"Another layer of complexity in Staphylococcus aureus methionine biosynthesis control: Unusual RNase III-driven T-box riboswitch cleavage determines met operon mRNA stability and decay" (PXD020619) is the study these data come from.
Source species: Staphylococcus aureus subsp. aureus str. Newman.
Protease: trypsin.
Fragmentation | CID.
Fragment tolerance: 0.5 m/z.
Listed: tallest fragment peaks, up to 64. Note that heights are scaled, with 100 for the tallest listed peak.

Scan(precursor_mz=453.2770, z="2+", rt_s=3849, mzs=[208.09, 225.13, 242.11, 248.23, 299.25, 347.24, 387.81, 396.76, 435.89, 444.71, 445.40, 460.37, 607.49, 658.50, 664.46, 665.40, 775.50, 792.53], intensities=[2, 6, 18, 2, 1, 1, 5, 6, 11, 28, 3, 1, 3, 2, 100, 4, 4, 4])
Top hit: LQGFLVTK, 0.99
Error: +1.4 ppm
Explained intensity: 79%
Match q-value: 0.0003
Source protein: 5-methyltetrahydropteroyltriglutamate--homocysteine methyltransferase (metE, A6QE38)
Observed mass: 904.539 Da
Residues whose order the peaks leave open: T7-K8
Fragment annotation: {"b2-NH3": 225.13, "b2": 242.11, "y2": 248.23, "b3": 299.25, "y3": 347.24, "y7-H2O^2": 387.81, "y7^2": 396.76, "y4": 460.37, "y5": 607.49, "b6": 658.50, "y6": 664.46, "y6 isotope": 665.40, "y7-NH3": 775.50, "y7": 792.53}